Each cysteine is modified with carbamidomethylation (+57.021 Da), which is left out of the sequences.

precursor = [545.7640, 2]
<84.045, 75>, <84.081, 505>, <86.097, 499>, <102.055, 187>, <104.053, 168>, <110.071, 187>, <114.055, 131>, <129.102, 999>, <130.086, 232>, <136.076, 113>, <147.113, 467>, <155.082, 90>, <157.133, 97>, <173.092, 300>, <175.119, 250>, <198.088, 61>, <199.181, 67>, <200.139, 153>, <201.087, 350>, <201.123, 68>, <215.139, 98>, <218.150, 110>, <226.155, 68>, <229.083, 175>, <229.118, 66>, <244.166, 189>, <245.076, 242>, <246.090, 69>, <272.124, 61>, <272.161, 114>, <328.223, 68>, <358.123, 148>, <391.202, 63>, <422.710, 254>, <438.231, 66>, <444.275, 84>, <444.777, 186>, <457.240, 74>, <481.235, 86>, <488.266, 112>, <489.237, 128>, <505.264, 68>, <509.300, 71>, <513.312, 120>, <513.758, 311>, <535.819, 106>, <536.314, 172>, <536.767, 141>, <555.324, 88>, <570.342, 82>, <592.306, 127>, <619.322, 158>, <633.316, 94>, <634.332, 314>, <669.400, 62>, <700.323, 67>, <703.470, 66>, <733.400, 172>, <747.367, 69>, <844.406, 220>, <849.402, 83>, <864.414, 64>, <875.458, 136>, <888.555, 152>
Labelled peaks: y1-H2O = 129.102 | imm K-NH3 = 84.081 | y1 = 147.113 | a2 = 201.087 | y5 = 634.332 | y1-NH3 = 130.086 | imm E = 102.055 | b2 = 229.083 | y6 = 733.400 | imm M = 104.053 | b3 = 358.123 | b1 = 114.055 | y8^2 = 489.237 | imm E-H2O = 84.045 | y8-CH4SO^2 = 457.240 | b6 = 700.323 | y3 = 391.202 | y6-CH4SO = 669.400
Proposed peptides: {"[+42.0106]-ADEVSRPM[+15.9949]K": "99%"}
PTMs: acetylation on the N-terminus and oxidation on M8; Formula: C44H75N13O17S; Intensity explained: 41%; Bonds covered: 6 of 8; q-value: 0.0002; Protein match: Uncharacterized protein (100118244, A0A7M7R0S9); Protein positions: 2-10; Measured neutral mass: 1089.513 Da; Stretches of unproven order: S5-R6, P7-M8

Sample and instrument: Sample organism: Nasonia vitripennis. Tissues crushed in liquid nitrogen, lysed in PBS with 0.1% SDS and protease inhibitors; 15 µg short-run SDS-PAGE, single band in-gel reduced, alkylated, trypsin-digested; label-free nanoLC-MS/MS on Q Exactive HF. Digestion enzyme: trypsin. Acquired on Q Exactive HF.